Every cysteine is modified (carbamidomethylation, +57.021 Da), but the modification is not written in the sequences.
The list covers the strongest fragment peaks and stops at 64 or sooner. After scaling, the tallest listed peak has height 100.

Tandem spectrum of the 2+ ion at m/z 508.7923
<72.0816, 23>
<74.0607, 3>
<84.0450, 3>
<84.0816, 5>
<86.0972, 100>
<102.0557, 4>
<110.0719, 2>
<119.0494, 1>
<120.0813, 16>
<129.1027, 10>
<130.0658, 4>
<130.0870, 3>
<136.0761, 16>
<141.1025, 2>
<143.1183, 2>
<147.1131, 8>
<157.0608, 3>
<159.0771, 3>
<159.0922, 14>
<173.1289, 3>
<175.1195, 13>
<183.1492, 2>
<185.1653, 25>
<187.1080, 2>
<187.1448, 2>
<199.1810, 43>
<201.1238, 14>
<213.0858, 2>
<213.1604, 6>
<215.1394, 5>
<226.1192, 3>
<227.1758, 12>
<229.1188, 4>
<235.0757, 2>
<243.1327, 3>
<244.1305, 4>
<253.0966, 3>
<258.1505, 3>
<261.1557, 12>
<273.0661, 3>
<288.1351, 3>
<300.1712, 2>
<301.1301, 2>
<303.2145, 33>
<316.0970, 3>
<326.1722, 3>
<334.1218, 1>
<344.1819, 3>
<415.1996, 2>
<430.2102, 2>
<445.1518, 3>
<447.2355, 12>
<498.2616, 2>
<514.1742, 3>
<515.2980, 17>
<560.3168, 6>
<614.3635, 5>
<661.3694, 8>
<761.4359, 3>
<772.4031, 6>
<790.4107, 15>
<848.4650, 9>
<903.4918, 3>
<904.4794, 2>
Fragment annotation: y1 +K at 147.1131 | y2 +N at 261.1557 | y3 +W at 447.2355 | y4 +L at 560.3168 | y5 +T at 661.3694 | y6 +E at 790.4107 | y7 +L at 903.4918 | b2 +LL at 227.1758 | y1-18 at 129.1027 | y1-17 at 130.0870 | y2-17 at 244.1305 | y3-17 at 430.2102 | y6-18 at 772.4031 | a2 at 199.1810 | internal TL-28 at 187.1448 | internal TL at 215.1394 | internal LE at 243.1327 | internal LW at 300.1712 | internal WN at 301.1301 | internal LET-18 at 326.1722 | internal LET at 344.1819 | Imm-T at 74.0607 | Imm-E-18 at 84.0450 | Imm-K-17 at 84.0816 | Imm-L/I at 86.0972 | Imm-E at 102.0557 | Imm-W at 159.0922
What it could be: {"LLETLWNK": 0.99}
Elemental formula: C48H77N11O13
Precursor mass error: -0.2 ppm
Explained intensity: 55%
Bonds covered: 7 of 7
Protein: COP9 signalosome complex subunit 5 (SMACR_01901, A0A8S8ZX12)
Position in protein: 229-236
Protein's organism: Sordaria macrospora
Observed mass: 1015.570 Da
Order taken from the database: none

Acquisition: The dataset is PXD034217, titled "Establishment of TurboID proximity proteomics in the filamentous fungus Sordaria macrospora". Taxonomy: Sordaria macrospora. The sample: material: mycelium; medium: Sordaria Westergaard's medium with 50 nM biotin and 40 mg/L arginine; time: 4 days growth; treatment: biotin boost 10 µM, 30 min; extract: biotin affinity purification (Strep-Tactin). Proteins were cut into peptides with trypsin. Instrument: Q Exactive HF. Charge deconvolution was applied to those fragments whose charge was readable.